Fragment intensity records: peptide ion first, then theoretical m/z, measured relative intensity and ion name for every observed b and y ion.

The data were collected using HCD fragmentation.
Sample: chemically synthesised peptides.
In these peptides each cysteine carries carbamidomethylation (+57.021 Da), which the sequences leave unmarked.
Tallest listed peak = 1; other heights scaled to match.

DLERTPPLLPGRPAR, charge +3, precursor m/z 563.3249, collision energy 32
	175.119, 0.415 "y1"
	229.118, 0.244 "b2"
	250.159, 0.024 "y4^2"
	308.158, 0.049 "b5^2"
	327.196, 0.708 "y6^2"
	343.209, 0.244 "y3"
	356.685, 0.390 "b6^2"
	358.161, 0.049 "b3"
	383.738, 0.122 "y7^2"
	405.211, 0.488 "b7^2"
	461.753, 0.073 "b8^2"
	488.806, 0.171 "y9^2"
	514.262, 0.171 "b4"
	518.295, 0.049 "b9^2"
	537.333, 1.000 "y10^2"
	587.856, 0.610 "y11^2"
	615.310, 0.244 "b5"
	653.384, 0.634 "y6"
	673.383, 0.146 "b12^2"
	721.909, 0.317 "b13^2"
	757.428, 0.293 "b14^2"
	922.499, 0.683 "b8"
	1035.583, 0.268 "b9"

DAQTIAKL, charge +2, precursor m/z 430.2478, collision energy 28
	132.102, 0.240 "y1"
	187.071, 0.696 "b2"
	222.663, 0.038 "y4^2"
	260.197, 0.658 "y2"
	315.130, 0.215 "b3"
	331.234, 0.722 "y3"
	337.216, 0.089 "y6^2"
	416.178, 0.177 "b4"
	444.318, 0.329 "y4"
	529.262, 0.038 "b5"
	545.366, 1.000 "y5"
	600.299, 0.038 "b6"
	673.424, 0.405 "y6"
	728.394, 0.013 "b7"

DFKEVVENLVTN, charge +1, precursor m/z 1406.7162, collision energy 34
	133.061, 0.010 "y1"
	234.108, 0.050 "y2"
	263.103, 0.050 "b2"
	333.177, 0.020 "y3"
	391.198, 0.220 "b3"
	520.240, 0.880 "b4"
	560.304, 0.020 "y5"
	619.309, 1.000 "b5"
	718.377, 0.510 "b6"
	847.420, 0.310 "b7"
	961.463, 0.190 "b8"
	1074.547, 0.320 "b9"
	1144.621, 0.020 "y10"
	1173.615, 0.140 "b10"
	1274.663, 0.040 "b11"

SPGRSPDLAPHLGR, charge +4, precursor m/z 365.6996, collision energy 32
	175.119, 0.170 "y1"
	185.092, 0.050 "b2"
	199.611, 0.040 "b4^2"
	232.140, 0.280 "y2"
	241.645, 0.460 "y4^2"
	290.172, 0.840 "y5^2"
	325.690, 0.080 "y6^2"
	325.851, 0.020 "y9^3"
	345.224, 0.820 "y3"
	382.232, 0.050 "y7^2"
	398.215, 0.100 "b4"
	425.902, 0.200 "y12^3"
	458.253, 0.030 "y13^3"
	482.283, 0.490 "y4"
	488.272, 0.020 "y9^2"
	579.336, 1.000 "y5"
	638.349, 0.010 "y12^2"
	650.373, 0.120 "y6"
	763.457, 0.030 "y7"
	878.484, 0.020 "y8"
	881.448, 0.010 "b9"

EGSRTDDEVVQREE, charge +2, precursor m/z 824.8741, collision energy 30
	148.060, 0.150 "y1"
	277.103, 0.080 "y2"
	430.204, 0.060 "b4"
	433.204, 0.070 "y3"
	495.212, 0.040 "b9^2"
	561.263, 0.080 "y4"
	646.279, 0.320 "b6"
	660.331, 0.070 "y5"
	686.826, 0.170 "b12^2"
	688.326, 0.030 "y11^2"
	731.842, 0.060 "y12^2"
	751.348, 0.280 "b13^2"
	759.400, 0.160 "y6"
	760.353, 1.000 "y13^2"
	761.306, 0.600 "b7"
	888.442, 0.560 "y7"
	890.349, 0.150 "b8"
	989.417, 0.130 "b9"
	1003.469, 0.300 "y8"
	1088.485, 0.150 "b10"
	1118.496, 0.030 "y9"
	1216.544, 0.050 "b11"
	1219.544, 0.080 "y10"

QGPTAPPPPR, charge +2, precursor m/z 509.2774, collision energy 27
	186.087, 0.020 "b2"
	272.172, 0.010 "y2"
	282.169, 0.150 "y5^2"
	283.140, 0.020 "b3"
	317.687, 0.010 "y6^2"
	369.224, 0.040 "y3"
	416.737, 0.180 "y8^2"
	455.225, 0.090 "b5"
	466.277, 0.080 "y4"
	563.330, 1.000 "y5"
	634.367, 0.080 "y6"
	735.415, 0.030 "y7"
	832.468, 0.080 "y8"
	889.489, 0.020 "y9"

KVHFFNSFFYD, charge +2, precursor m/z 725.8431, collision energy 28
	134.045, 0.100 "y1"
	297.108, 1.000 "y2"
	365.230, 0.100 "b3"
	430.724, 0.090 "b7^2"
	444.177, 0.120 "y3"
	504.259, 0.420 "b8^2"
	512.298, 0.080 "b4"
	577.793, 0.730 "b9^2"
	659.324, 0.340 "b10^2"
	773.409, 0.070 "b6"
	860.441, 0.130 "b7"
	1007.510, 0.460 "b8"
	1154.578, 0.780 "b9"
	1223.516, 0.050 "y9"

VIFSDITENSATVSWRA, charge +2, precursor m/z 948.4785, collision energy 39
	213.160, 0.990 "b2"
	246.156, 0.170 "y2"
	432.235, 0.200 "y3"
	519.267, 0.700 "y4"
	562.287, 0.150 "b5"
	618.336, 0.150 "y5"
	719.383, 0.210 "y6"
	790.421, 0.250 "y7"
	877.453, 0.330 "y8"
	991.496, 0.520 "y9"
	1120.538, 0.360 "y10"
	1177.573, 0.110 "b11"
	1221.586, 1.000 "y11"
	1334.670, 0.310 "y12"
	1449.697, 0.170 "y13"
	1536.729, 0.250 "y14"
	1683.797, 0.140 "y15"

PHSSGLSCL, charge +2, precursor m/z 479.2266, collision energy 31
	132.102, 0.620 "y1"
	235.119, 0.830 "b2"
	290.148, 0.080 "b6^2"
	292.133, 0.990 "y2"
	322.151, 0.150 "b3"
	333.664, 0.210 "b7^2"
	379.165, 0.110 "y3"
	466.204, 0.680 "b5"
	579.289, 1.000 "b6"
	666.321, 0.560 "b7"
	826.351, 0.250 "b8"

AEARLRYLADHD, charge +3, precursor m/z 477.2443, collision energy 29
	134.045, 0.040 "y1"
	201.087, 0.040 "b2"
	271.104, 0.070 "y2"
	349.209, 0.040 "b6^2"
	428.225, 0.010 "b4"
	457.168, 0.020 "y4"
	487.283, 0.010 "b8^2"
	501.754, 0.010 "y8^2"
	522.801, 0.030 "b9^2"
	570.252, 0.020 "y5"
	580.315, 1.000 "b10^2"
	615.323, 0.010 "y10^2"
	648.844, 0.060 "b11^2"
	733.315, 0.010 "y6"

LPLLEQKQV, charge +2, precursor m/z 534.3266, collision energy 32
	118.086, 0.070 "y1"
	211.144, 1.000 "b2"
	246.145, 0.170 "y2"
	324.228, 0.450 "b3"
	374.240, 0.250 "y3"
	429.258, 0.010 "y7^2"
	437.312, 0.100 "b4"
	475.787, 0.060 "b8^2"
	477.785, 0.960 "y8^2"
	502.298, 0.160 "y4"
	566.355, 0.120 "b5"
	631.341, 0.250 "y5"
	694.413, 0.130 "b6"
	744.425, 0.490 "y6"
	822.508, 0.190 "b7"
	857.509, 0.340 "y7"
	950.567, 0.030 "b8"
	954.562, 0.220 "y8"